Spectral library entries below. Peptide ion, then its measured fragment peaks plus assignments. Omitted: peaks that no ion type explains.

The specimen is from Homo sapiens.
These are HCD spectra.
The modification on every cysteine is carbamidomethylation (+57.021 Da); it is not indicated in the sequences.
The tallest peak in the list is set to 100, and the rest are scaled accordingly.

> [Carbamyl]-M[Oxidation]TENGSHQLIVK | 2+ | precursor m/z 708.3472
(1269.58 13.7) [b11]
(1208.63 8.8) [y11-17]
(1170.51 34.4) [b10]
(1152.50 5.4) [b10-18]
(1057.43 22.8) [b9]
(1039.41 4.8) [b9-18]
(944.34 13.6) [b8]
(881.52 42.6) [y8]
(824.50 10.2) [y7]
(816.28 5.1) [b7]
(737.47 21.0) [y6]
(699.34 37.6) [parent-18^2]
(676.35 100.0) [parent-64^2]
(604.82 15.7) [y11-17^2]
(600.41 19.6) [y5]
(583.38 4.5) [y5-17]
(554.29 9.4) [y10-17^2]
(472.35 20.9) [y4]
(441.26 22.0) [y8^2]
(359.27 16.9) [y3]
(246.18 73.6) [y2]
(147.11 52.0) [y1]
(130.09 26.0) [y1-17]
(129.10 24.3) [y1-18]
Match confidence: 0.90

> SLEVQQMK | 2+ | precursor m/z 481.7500
(762.38 56.3) [y6]
(744.37 11.8) [y6-18]
(633.34 22.8) [y5]
(534.27 11.4) [y4]
(517.25 7.4) [y4-17]
(516.26 6.7) [y4-18]
(406.21 8.1) [y3]
(389.19 5.4) [y3-17]
(388.20 2.6) [y3-18]
(357.18 1.5) [int EVQ]
(356.19 3.0) [int VQQ]
(339.17 7.5) [int EVQ-18]
(330.17 8.9) [b3]
(278.15 3.1) [y2]
(257.12 2.3) [int QQ]
(243.13 1.4) [int LE]
(228.14 1.6) [int VQ]
(215.14 1.5) [int LE-28]
(201.12 29.2) [b2]
(183.11 5.3) [b2-18]
(173.13 100.0) [a2]
(147.11 5.2) [y1]
(130.09 1.4) [y1-17]
(129.10 5.5) [y1-18]
Match confidence: 0.90

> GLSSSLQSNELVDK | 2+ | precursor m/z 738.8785
(1306.65 14.3) [y12]
(1219.61 15.9) [y11]
(1132.58 29.1) [y10]
(1045.55 43.2) [y9]
(932.46 41.4) [y8]
(915.44 55.3) [y8-17]
(914.46 14.2) [y8-18]
(804.41 100.0) [y7]
(717.38 22.8) [y6]
(603.33 11.1) [y5]
(585.32 6.5) [y5-18]
(527.28 6.2) [b6-18]
(474.29 35.7) [y4]
(457.73 6.0) [y8-18^2]
(444.21 13.4) [int SNEL]
(414.20 13.2) [b5-18]
(361.21 41.9) [y3]
(357.18 19.3) [int NEL]
(339.16 8.3) [int NEL-18]
(331.12 10.5) [int SNE]
(329.18 8.4) [int SLQ]
(327.16 16.6) [b4-18]
(311.17 8.1) [int SLQ-18]
(262.14 74.5) [y2]
(258.14 22.6) [b3]
(245.11 6.0) [y2-17]
(244.13 10.1) [y2-18]
(244.09 23.2) [int NE]
(240.13 21.7) [b3-18]
(226.08 17.8) [int NE-18]
(201.12 10.7) [int LS]
(175.07 6.9) [int SS]
(173.13 13.5) [int LS-28]
(171.11 40.1) [b2]
(157.06 18.6) [int SS-18]
(147.11 23.2) [y1]
(143.12 77.2) [a2]
(130.09 14.5) [y1-17]
(129.10 16.3) [y1-18]
Match confidence: 0.99

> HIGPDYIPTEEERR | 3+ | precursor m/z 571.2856
(916.45 22.6) [y7]
(899.42 17.3) [y7-17]
(787.89 26.4) [y13^2]
(731.35 100.0) [y12^2]
(702.84 11.2) [y11^2]
(683.31 11.5) [b6]
(596.80 36.8) [y9^2]
(458.73 25.3) [y7^2]
(433.17 9.0) [int GPDY]
(331.22 6.6) [y2]
(290.16 6.6) [b3-18]
(270.11 11.5) [int GPD]
(251.15 43.7) [b2]
(223.16 98.7) [a2]
(213.09 9.1) [int PD]
(199.11 6.8) [int PT]
(175.12 34.6) [y1]
(136.08 30.8) [Y immonium]
(110.07 89.6) [H immonium]
(102.06 25.4) [E immonium]
Match confidence: 0.99